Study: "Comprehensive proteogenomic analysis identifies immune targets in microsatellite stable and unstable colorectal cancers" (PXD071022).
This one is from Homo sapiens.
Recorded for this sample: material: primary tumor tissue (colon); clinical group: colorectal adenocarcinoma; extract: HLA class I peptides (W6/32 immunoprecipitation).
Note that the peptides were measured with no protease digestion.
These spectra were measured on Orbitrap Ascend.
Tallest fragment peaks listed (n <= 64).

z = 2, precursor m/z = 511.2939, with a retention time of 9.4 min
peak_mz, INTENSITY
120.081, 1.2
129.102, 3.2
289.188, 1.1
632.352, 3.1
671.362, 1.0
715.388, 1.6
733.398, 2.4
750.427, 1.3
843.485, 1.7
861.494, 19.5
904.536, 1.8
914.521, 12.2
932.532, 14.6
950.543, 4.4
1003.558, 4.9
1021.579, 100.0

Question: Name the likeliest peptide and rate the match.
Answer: FAREKTKAA (very strong, 99%)

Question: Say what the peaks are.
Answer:
1021.58: precursor
861.49: b_7
932.53: b_8
914.52: b_8-H2O
632.35: b_5
733.40: b_6
904.54: a_8
843.49: b_7-H2O
715.39: b_6-H2O
120.08: imm F
289.19: y_3

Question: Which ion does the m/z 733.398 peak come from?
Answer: The ion b_6 accounts for m/z 733.398: the first 6 residues (FAREKT), charge 1+.

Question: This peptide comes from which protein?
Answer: Max dimerization protein 4 (MXD4, Q14582), residues 37 to 45.

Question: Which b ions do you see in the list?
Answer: b5, b6, b7 and b8.